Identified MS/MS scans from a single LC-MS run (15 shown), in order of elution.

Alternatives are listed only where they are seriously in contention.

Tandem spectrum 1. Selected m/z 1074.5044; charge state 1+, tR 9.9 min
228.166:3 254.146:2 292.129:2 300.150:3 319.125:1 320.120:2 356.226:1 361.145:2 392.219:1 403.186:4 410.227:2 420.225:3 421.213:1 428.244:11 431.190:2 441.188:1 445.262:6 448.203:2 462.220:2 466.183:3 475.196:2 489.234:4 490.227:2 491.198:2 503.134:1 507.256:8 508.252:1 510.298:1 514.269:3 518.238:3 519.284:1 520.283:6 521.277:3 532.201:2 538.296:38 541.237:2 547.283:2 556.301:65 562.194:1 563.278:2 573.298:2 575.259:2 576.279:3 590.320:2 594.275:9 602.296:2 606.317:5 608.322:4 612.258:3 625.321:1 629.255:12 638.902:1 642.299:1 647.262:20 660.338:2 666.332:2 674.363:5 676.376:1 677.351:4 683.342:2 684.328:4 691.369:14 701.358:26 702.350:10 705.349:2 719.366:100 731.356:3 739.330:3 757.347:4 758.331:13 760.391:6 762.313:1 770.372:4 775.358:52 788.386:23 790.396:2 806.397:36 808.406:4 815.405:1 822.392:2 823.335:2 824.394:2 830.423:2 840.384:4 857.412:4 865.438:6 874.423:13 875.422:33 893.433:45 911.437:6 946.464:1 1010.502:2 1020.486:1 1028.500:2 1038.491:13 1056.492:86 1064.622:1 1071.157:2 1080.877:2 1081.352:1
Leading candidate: EAVKQYSSY
Match probability: 99%
Alternatives: none found
Calculated mass: 1073.5029 Da
Peak identities: 719.37 (b6), 1056.49 (parent-H2O), 556.30 (b5), 775.36 (y6), 893.43 (b8), 538.30 (b5-H2O), 806.40 (b7), 875.42 (b8-H2O), 701.36 (b6-H2O), 788.39 (b7-H2O), 647.26 (y5), 691.37 (a6), 874.42 (y7), 758.33 (y6-NH3), 629.26 (y5-H2O), 428.24 (b4), 702.35 (b6-NH3), 507.26 (internal-KQYS), 865.44 (a8), 857.41 (y7-NH3), 757.35 (y6-H2O), 300.15 (b3), 466.18 (internal-QYSS), 228.17 (internal-VK), 420.23 (internal-KQY), 292.13 (internal-QY), 410.23 (b4-H2O), 356.23 (internal-VKQ), 508.25 (internal-KQYS M+1), 519.28 (internal-VKQY)

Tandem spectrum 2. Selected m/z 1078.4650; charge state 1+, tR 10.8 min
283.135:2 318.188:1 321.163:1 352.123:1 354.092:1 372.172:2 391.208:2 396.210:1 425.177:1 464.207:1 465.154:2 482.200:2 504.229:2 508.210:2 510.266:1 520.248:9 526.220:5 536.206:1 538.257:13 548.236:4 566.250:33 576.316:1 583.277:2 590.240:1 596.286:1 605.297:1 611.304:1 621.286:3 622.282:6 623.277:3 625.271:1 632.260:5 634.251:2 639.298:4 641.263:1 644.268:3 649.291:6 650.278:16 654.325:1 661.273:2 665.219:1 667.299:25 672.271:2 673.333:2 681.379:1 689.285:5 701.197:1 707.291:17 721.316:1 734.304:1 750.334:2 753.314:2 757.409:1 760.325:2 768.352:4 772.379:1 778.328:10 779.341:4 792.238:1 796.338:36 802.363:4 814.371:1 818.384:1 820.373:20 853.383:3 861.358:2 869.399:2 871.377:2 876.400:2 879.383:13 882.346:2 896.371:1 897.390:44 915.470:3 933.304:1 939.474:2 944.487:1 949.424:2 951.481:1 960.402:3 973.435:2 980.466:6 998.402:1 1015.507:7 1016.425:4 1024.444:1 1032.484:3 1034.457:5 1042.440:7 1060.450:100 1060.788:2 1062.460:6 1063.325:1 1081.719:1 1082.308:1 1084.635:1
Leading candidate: EELGHTETY
Match probability: 99%
Alternatives: none found
Calculated mass: 1077.4615 Da
Peak identities: 1060.45 (parent-H2O), 897.39 (b8), 796.34 (b7), 566.25 (b5), 667.30 (b6), 820.37 (y7), 707.29 (y6), 650.28 (y5), 538.26 (a5), 879.38 (b8-H2O), 778.33 (b7-H2O), 649.29 (b6-H2O), 632.26 (y5-H2O), 689.29 (y6-H2O), 802.36 (y7-H2O), 548.24 (b5-H2O), 639.30 (a6), 768.35 (a7), 779.34 (b7-H2O M+1), 949.42 (y8), 869.40 (a8), 372.17 (b3), 425.18 (internal-GHTE)

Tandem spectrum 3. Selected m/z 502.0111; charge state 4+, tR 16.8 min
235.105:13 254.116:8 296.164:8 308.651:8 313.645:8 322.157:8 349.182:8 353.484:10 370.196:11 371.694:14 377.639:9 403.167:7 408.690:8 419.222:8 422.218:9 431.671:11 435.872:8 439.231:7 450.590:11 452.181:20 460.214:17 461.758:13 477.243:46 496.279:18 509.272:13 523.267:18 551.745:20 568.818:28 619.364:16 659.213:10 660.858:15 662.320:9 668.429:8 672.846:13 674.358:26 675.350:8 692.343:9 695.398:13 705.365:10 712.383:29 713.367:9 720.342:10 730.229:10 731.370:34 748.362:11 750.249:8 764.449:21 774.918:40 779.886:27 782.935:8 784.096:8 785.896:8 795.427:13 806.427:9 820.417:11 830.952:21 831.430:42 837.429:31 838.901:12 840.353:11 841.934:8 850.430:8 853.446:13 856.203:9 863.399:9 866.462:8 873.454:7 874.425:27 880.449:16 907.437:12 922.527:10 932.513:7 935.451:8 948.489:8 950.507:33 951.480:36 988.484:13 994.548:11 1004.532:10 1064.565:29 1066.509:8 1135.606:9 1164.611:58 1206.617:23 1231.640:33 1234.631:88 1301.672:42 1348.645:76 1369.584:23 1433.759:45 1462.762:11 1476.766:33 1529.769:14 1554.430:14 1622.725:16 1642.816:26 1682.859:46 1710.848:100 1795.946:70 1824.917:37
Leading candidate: YAKNPSVNWKHKDAAIY
Match probability: 90%
Alternatives: none found
Calculated mass: 2004.0217 Da
Peak identities: 1710.85 (b15), 477.24 (b4), 1682.86 (a15), 1824.92 (y16-NH3), 874.43 (b8), 1642.82 (y14), 460.21 (b4-NH3), 371.69 (b7-H2O 2+), 672.85 (y11 2+), 235.11 (b2), 820.42 (b14 2+), 322.16 (b6-H2O 2+), 419.22 (y4-H2O)

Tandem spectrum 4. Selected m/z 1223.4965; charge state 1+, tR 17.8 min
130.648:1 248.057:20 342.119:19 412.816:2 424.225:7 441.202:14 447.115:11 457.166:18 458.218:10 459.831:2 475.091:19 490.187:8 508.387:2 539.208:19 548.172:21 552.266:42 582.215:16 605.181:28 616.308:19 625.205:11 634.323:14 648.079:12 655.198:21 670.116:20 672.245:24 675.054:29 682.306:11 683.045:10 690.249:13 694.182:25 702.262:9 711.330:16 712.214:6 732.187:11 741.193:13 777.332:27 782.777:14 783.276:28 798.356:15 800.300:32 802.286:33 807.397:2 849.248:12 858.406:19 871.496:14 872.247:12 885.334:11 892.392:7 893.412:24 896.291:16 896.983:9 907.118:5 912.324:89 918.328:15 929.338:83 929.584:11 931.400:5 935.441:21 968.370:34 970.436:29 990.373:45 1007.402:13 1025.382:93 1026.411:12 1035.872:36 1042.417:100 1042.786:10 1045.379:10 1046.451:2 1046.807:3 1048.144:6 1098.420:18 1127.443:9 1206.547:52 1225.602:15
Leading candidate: SEDPNEQELY
Match probability: 99%
Alternatives: none found
Calculated mass: 1222.4990 Da
Peak identities: 1042.42 (b9), 1025.38 (b9-NH3), 912.32 (b8-NH3), 929.34 (b8), 990.37 (y8-NH3), 552.27 (y4), 800.30 (b7), 783.28 (b7-NH3), 777.33 (y6-H2O), 672.25 (b6), 655.20 (b6-NH3), 711.33 (internal-PNEQEL), 1007.40 (y8), 892.39 (y7)

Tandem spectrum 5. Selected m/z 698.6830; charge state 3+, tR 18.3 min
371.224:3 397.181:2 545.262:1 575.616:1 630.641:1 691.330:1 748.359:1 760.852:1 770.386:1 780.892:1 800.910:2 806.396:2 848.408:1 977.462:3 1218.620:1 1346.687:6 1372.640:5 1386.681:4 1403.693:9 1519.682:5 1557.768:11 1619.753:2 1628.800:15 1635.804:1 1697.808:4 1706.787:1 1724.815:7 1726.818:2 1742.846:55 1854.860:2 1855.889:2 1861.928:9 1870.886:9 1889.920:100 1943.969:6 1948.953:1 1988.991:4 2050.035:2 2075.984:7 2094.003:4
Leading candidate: EKLPGQGVHSQGQGPGANFVS
Match probability: 90%
Alternatives: none found
Calculated mass: 2093.0290 Da
Peak identities: 1889.92 (b19), 1742.85 (b18), 1628.80 (b17), 1557.77 (b16), 1403.69 (b14), 1861.93 (a19), 1724.82 (b18-H2O), 1346.69 (b13), 2094.00 (parent), 1386.68 (b14-NH3), 1988.99 (b20), 371.22 (b3), 806.40 (b17-NH3 2+), 770.39 (b16-H2O 2+), 748.36 (y8), 1706.79 (y18-NH3), 691.33 (y7), 1218.62 (b12)

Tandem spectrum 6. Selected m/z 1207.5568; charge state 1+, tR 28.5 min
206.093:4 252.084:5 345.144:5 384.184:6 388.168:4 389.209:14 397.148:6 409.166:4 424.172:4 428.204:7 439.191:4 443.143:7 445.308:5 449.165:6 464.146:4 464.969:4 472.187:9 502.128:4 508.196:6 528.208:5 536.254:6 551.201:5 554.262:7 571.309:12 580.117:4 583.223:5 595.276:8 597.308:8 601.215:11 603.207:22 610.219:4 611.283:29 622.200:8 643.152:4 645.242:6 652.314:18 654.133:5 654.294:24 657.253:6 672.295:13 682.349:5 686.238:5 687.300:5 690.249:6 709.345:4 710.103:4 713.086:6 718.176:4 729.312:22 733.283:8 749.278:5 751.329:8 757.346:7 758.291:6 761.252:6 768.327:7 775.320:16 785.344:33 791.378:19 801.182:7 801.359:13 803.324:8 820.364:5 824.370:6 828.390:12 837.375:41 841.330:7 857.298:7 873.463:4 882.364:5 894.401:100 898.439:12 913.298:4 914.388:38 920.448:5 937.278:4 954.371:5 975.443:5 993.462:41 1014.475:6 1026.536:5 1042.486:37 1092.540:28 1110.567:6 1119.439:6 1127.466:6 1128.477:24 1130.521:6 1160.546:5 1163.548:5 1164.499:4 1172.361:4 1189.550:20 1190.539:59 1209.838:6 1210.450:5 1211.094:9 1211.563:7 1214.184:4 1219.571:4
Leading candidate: DVVGPEGMEKF
Match probability: 99%
Alternatives: none found
Calculated mass: 1206.5591 Da
Peak identities: 894.40 (y8), 1190.54 (parent-NH3), 837.38 (y7), 993.46 (y9), 914.39 (b9), 1042.49 (b10), 785.34 (b8), 611.28 (y5), 1092.54 (y10), 654.29 (b7), 1189.55 (parent-H2O), 672.30 (internal-PEGMEK), 554.26 (y4), 757.35 (a8), 536.25 (y4-H2O), 1014.48 (a10), 975.44 (y9-H2O), 820.36 (y7-NH3)

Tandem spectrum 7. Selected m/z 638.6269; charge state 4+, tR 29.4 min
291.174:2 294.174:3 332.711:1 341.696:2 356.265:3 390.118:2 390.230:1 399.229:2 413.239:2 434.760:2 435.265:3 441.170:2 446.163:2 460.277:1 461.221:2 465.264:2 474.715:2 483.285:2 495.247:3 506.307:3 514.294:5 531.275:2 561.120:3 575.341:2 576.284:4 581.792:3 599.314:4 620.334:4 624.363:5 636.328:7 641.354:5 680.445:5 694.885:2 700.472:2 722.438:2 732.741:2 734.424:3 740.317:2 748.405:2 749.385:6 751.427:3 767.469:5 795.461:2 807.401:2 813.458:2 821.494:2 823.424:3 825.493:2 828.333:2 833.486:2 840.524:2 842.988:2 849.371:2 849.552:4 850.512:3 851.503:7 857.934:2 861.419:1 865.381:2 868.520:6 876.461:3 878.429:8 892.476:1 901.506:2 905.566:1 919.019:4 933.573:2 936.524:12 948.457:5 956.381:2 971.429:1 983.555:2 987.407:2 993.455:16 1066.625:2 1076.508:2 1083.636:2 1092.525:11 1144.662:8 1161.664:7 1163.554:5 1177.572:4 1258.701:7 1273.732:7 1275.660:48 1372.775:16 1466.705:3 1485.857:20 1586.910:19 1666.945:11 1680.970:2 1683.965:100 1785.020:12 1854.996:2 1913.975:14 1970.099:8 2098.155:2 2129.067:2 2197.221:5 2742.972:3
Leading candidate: KKVPQVSTPTLVEVSRNLGKVGSK
Match probability: 99%
Alternatives: none found
Calculated mass: 2550.4857 Da
Peak identities: 1683.97 (y16), 1485.86 (y14), 1586.91 (y15), 1372.78 (y13), 1785.02 (y17), 936.52 (y18 2+), 1666.95 (y16-NH3), 1144.66 (y11), 851.50 (b8-NH3), 1161.66 (b11-H2O), 1273.73 (y12), 868.52 (b8), 680.45 (b6), 514.29 (y10-H2O 2+), 767.47 (b7), 356.27 (b3), 850.51 (b8-H2O), 734.42 (y14-H2O 2+), 575.34 (y6), 833.49 (y16-H2O 2+), 840.52 (a8), 1855.00 (y18-NH3), 434.76 (b8 2+), 291.17 (y3), 1066.63 (b10), 413.24 (internal-TPTL), 483.29 (b9 2+), 732.74 (y21 3+), 390.23 (y4)

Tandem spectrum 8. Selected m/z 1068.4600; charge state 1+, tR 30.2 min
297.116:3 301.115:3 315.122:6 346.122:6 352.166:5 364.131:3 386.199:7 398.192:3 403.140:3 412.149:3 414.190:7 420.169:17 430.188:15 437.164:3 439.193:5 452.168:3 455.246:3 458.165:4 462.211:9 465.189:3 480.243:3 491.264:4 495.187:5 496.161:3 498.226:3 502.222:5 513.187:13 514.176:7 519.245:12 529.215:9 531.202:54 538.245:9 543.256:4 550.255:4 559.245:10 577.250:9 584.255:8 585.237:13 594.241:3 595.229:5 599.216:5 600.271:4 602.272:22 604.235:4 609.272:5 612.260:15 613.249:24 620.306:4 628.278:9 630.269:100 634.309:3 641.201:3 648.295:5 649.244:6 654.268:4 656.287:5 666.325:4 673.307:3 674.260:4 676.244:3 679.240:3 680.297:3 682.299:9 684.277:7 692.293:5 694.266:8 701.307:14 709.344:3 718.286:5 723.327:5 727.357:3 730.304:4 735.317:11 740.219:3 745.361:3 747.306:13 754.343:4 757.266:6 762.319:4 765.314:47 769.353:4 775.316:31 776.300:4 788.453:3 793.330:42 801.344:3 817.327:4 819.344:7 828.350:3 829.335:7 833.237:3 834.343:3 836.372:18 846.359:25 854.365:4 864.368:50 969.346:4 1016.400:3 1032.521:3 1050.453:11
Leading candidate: TDEGQVYAW
Match probability: 99%
Alternatives: none found
Calculated mass: 1067.4560 Da
Peak identities: 630.27 (b6), 531.20 (b5), 864.37 (b8), 793.33 (b7), 775.32 (b7-H2O), 846.36 (b8-H2O), 613.25 (b6-NH3), 602.27 (a6), 836.37 (a8), 612.26 (b6-H2O), 513.19 (b5-H2O), 1050.45 (parent-H2O), 414.19 (internal-EGQV), 514.18 (b5-NH3), 346.12 (b3), 315.12 (internal-EGQ), 439.19 (y3), 723.33 (y6), 666.33 (y5), 776.30 (b7-NH3), 297.12 (internal-EGQ-H2O), 403.14 (b4)

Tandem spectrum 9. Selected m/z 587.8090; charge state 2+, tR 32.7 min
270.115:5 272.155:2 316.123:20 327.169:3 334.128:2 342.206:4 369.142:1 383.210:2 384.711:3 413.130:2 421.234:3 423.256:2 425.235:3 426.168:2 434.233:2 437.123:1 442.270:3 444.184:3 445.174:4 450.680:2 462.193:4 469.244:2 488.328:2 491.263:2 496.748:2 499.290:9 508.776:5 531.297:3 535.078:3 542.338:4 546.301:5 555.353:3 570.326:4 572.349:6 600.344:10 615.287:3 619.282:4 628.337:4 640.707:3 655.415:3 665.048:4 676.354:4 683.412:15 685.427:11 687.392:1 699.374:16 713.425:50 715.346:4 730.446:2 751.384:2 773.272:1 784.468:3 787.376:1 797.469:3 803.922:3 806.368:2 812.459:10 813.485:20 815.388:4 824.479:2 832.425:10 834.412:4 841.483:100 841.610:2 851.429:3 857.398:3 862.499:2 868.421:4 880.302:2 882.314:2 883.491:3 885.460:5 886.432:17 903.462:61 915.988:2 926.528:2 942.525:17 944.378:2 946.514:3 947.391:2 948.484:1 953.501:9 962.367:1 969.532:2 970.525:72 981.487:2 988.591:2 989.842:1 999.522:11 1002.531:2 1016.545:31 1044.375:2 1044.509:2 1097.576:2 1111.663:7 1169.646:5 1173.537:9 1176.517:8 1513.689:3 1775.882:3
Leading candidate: SAIARTLQEW
Match probability: 99%
Alternatives: none found
Calculated mass: 1173.6142 Da
Peak identities: 841.48 (b8), 970.53 (b9), 903.46 (y7), 713.43 (b7), 1016.55 (y8), 813.49 (a8), 316.12 (y2-H2O), 886.43 (y7-NH3), 942.53 (a9), 999.52 (y8-NH3), 685.43 (a7), 832.43 (y6), 600.34 (b6), 953.50 (b9-NH3), 499.29 (b5), 572.35 (a6), 885.46 (y7-H2O), 508.78 (y8 2+), 445.17 (y3-NH3), 462.19 (y3), 815.39 (y6-NH3), 444.18 (y3-H2O), 442.27 (internal-IART), 272.16 (b3)

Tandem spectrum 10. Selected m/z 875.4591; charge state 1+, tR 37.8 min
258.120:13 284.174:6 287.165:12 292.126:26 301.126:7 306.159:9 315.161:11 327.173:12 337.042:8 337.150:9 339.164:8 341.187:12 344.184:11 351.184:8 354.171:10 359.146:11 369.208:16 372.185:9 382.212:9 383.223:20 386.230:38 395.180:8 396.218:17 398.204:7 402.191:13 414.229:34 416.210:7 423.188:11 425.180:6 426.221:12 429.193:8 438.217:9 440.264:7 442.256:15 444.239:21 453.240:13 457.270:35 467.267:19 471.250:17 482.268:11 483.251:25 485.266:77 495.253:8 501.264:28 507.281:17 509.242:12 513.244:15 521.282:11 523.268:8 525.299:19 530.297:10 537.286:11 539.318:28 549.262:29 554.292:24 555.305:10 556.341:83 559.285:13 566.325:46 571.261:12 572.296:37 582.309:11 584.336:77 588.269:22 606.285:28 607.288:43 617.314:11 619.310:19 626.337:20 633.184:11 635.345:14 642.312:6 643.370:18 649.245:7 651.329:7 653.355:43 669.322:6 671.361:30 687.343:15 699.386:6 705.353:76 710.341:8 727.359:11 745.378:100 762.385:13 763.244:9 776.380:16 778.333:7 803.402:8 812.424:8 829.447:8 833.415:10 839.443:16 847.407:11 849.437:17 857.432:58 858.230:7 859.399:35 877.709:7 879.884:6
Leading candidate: VAVGSGLSW
Match probability: 99%
Alternatives: none found
Calculated mass: 874.4549 Da
Peak identities: 556.34 (a7), 584.34 (b7), 705.35 (y7), 857.43 (parent-H2O), 566.33 (b7-H2O), 653.36 (b8-H2O), 386.23 (a5), 414.23 (b5), 671.36 (b8), 549.26 (y5), 606.29 (y6), 292.13 (y2), 588.27 (y6-H2O), 643.37 (a8), 396.22 (b5-H2O), 471.25 (b6), 776.38 (y8), 687.34 (y7-H2O), 453.24 (b6-H2O), 315.16 (internal-AVGS)

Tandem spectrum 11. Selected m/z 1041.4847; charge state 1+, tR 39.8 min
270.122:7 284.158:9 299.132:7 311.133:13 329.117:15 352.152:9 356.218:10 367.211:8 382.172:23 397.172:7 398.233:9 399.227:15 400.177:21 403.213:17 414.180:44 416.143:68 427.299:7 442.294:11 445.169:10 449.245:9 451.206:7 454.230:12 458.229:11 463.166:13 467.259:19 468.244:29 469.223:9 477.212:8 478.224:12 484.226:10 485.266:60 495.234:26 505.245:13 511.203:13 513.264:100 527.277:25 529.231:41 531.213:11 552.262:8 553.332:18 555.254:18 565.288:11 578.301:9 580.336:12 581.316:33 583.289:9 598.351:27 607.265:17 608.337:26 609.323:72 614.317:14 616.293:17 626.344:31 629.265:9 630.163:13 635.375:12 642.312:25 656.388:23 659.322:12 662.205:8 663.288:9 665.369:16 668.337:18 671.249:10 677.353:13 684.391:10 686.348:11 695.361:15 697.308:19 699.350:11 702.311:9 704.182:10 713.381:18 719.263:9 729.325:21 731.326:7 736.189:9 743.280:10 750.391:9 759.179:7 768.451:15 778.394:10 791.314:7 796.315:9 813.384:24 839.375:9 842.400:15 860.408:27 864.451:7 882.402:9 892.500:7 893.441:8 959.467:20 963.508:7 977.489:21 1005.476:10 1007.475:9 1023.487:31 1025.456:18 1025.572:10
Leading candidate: EVNGLISM(+15.99)Y
Match probability: 99%
Alternatives: none found
Calculated mass: 1040.4848 Da
Peak identities: 513.26 (b5), 609.32 (b6-NH3), 416.14 (y3), 485.27 (a5), 529.23 (y4), 626.34 (b6), 1023.49 (parent-H2O), 598.35 (a6), 860.41 (b8), 495.23 (b5-H2O), 608.34 (b6-H2O), 642.31 (y5), 813.38 (y7), 382.17 (b4-H2O), 400.18 (b4), 977.49 (parent-CH4SO), 713.38 (b7), 329.12 (y2), 695.36 (b7-H2O), 842.40 (b8-H2O), 511.20 (y4-H2O), 699.35 (y6), 352.15 (y3-CH4SO), 398.23 (internal-NGLI)

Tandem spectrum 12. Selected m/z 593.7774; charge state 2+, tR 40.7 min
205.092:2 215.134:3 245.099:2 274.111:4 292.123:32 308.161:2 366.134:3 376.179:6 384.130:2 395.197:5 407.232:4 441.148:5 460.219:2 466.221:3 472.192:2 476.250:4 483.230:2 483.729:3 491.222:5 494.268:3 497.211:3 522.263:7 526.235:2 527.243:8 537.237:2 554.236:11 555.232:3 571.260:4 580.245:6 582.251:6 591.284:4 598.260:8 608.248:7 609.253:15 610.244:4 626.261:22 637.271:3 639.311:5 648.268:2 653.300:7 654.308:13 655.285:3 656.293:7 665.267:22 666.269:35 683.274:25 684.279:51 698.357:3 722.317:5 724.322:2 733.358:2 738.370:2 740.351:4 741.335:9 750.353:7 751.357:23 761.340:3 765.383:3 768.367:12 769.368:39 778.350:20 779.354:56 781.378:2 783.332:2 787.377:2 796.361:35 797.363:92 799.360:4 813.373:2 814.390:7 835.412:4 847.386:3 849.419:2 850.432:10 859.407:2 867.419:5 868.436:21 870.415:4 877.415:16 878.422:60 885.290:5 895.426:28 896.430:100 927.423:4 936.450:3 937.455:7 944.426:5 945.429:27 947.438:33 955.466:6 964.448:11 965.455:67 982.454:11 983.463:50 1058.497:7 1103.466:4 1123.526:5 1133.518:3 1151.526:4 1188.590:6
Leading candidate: ELMDHGIVSW
Match probability: 99%
Alternatives: none found
Calculated mass: 1185.5488 Da
Peak identities: 796.36 (b7), 292.12 (y2), 895.43 (b8), 683.27 (b6), 665.27 (b6-H2O), 626.26 (b5), 778.35 (b7-H2O), 877.42 (b8-H2O), 768.37 (a7), 982.45 (b9), 964.45 (b9-H2O), 598.26 (a5), 608.25 (b5-H2O), 441.15 (internal-MDHG), 944.43 (y8), 867.42 (a8), 274.11 (y2-H2O), 407.23 (internal-HGIV), 215.13 (a2), 497.21 (internal-LMDH), 698.36 (y6), 655.29 (a6), 205.09 (y1), 813.37 (y7), 384.13 (internal-MDH)

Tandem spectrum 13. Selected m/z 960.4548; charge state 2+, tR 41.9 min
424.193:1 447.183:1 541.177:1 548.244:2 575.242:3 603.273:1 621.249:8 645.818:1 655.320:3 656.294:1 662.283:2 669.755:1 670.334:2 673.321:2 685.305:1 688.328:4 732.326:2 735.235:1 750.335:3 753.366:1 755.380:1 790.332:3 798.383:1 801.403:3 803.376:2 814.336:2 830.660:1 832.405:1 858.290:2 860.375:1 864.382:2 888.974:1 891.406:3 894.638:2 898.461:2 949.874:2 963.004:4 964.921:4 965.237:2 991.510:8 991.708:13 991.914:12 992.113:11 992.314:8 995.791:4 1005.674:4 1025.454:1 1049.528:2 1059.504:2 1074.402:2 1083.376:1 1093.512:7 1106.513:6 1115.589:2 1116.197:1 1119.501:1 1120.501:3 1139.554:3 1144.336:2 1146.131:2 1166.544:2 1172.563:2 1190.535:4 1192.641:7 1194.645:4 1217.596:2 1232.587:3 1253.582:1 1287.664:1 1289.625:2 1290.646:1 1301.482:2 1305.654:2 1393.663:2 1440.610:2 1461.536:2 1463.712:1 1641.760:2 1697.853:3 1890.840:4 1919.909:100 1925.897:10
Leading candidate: YPENAILDLTQNTYQH
Match probability: 90%
Alternatives: none found
Calculated mass: 1918.9061 Da
Peak identities: 1919.91 (parent), 688.33 (b6), 801.40 (b7), 575.24 (b5), 790.33 (y6), 1232.59 (y10), 891.41 (y7), 662.28 (y5), 1641.76 (y14-H2O), 548.24 (y4), 673.32 (y11 2+), 1119.50 (y9)

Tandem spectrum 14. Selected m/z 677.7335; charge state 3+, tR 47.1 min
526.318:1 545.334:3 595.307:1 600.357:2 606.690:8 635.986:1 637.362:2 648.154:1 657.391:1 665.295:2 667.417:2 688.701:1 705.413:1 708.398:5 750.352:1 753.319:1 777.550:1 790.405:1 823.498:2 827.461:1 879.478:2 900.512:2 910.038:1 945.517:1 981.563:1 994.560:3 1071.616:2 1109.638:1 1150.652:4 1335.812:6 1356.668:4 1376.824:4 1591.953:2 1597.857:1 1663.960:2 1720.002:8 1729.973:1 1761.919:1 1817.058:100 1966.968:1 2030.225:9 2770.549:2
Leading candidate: TLPGASKLLGVGTKYLGSRI
Match probability: 90%
Alternatives: none found
Calculated mass: 2030.1888 Da
Peak identities: 1817.06 (y18), 1720.00 (y17), 708.40 (y6), 1376.82 (y13), 1150.65 (y11), 994.56 (y9), 545.33 (y5), 1591.95 (y15), 637.36 (b7-H2O), 900.51 (y18-NH3 2+)

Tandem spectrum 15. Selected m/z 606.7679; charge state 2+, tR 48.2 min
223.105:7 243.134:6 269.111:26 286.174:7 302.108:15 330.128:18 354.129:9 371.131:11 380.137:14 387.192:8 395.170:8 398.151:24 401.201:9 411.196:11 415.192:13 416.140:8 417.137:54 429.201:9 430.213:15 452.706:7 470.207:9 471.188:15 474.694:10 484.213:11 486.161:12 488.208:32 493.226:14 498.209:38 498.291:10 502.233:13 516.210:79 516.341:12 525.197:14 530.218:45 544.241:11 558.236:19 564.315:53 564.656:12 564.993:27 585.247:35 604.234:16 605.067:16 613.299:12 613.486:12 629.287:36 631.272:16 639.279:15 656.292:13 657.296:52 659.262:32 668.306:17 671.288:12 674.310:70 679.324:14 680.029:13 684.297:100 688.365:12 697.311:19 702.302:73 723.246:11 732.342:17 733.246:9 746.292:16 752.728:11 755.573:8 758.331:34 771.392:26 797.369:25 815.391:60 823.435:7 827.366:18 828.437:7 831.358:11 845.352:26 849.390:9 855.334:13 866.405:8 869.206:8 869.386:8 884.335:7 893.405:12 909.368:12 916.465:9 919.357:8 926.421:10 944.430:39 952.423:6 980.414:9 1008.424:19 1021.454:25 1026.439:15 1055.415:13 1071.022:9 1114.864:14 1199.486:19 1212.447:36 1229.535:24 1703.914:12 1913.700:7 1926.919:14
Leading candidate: SVVDDWIESY
Match probability: 99%
Alternatives: none found
Calculated mass: 1211.5346 Da
Peak identities: 684.30 (b6-H2O), 516.21 (internal-VDDW), 702.30 (b6), 674.31 (a6), 815.39 (b7), 417.14 (internal-DDW), 530.22 (internal-DDWI), 944.43 (b8), 498.21 (b5-H2O), 269.11 (y2), 797.37 (b7-H2O), 398.15 (y3), 697.31 (y5), 1008.42 (y8-H2O), 330.13 (internal-VDD), 1026.44 (y8), 380.14 (y3-H2O), 493.23 (y4-H2O), 415.19 (internal-DWI), 909.37 (y7-H2O), 544.24 (internal-DWIE), 926.42 (b8-H2O), 429.20 (internal-VVDD), 401.20 (b4), 286.17 (b3)

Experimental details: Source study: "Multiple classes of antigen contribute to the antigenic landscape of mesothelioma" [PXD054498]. Material from Homo sapiens was analysed. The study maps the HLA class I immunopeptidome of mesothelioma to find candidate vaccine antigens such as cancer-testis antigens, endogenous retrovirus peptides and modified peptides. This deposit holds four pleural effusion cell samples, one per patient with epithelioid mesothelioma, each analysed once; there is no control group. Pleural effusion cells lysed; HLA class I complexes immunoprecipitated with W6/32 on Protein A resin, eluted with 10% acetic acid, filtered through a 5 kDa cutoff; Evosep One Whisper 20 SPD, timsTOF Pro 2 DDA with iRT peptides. Sample details: material: pleural effusion cells; clinical group: epithelioid malignant pleural mesothelioma; extract: HLA class I peptides (W6/32 immunoprecipitation). These are peptides measured without any protease digest. The mass spectrometer was Bruker Daltonics timsTOF series.